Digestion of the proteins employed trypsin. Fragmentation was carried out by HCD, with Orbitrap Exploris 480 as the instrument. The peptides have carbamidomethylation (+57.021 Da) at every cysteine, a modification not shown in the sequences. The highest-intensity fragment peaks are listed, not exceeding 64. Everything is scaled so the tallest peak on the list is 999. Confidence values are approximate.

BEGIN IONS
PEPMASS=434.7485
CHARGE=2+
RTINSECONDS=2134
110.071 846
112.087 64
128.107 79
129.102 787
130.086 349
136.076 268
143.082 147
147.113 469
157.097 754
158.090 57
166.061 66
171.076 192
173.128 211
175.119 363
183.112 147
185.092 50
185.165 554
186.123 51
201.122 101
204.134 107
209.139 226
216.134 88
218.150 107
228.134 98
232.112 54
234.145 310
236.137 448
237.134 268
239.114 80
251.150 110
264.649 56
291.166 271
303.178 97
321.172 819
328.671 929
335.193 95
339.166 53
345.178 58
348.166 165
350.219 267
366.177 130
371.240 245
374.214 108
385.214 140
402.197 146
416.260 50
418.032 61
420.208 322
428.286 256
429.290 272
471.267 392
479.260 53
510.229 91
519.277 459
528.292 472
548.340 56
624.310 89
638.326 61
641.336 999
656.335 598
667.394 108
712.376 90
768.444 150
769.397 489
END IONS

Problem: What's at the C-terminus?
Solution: Lysine, K.

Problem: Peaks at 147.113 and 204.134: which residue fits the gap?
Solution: Between the peaks lies a gap of 57.021, matching glycine (G), for which the residue mass is 57.021.

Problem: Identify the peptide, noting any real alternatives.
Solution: VIHVESGK
Estimated probability: 99%
Competing matches: none

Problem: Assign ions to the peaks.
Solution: 110.071 (immonium H) | 129.102 (y1-H2O) | 130.086 (y1-NH3) | 147.113 (y1) | 185.165 (a2) | 186.123 (y2-H2O) | 204.134 (y2) | 291.166 (y3) | 328.671 (y6^2) | 348.166 (internal-HVE-H2O) | 350.219 (b3) | 366.177 (internal-HVE) | 385.214 (y7^2) | 402.197 (y4-H2O) | 420.208 (y4) | 479.260 (internal-IHVE) | 519.277 (y5) | 638.326 (y6-H2O) | 656.335 (y6)

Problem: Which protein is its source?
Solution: SWI/SNF-related matrix-associated actin-dependent regulator of chromatin subfamily A member 4 (Smarca4, Q3TKT4), residues 619 to 626.

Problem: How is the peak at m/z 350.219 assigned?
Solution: The identity of the m/z 350.219 peak is b3: the first 3 residues (VIH), charge 1+.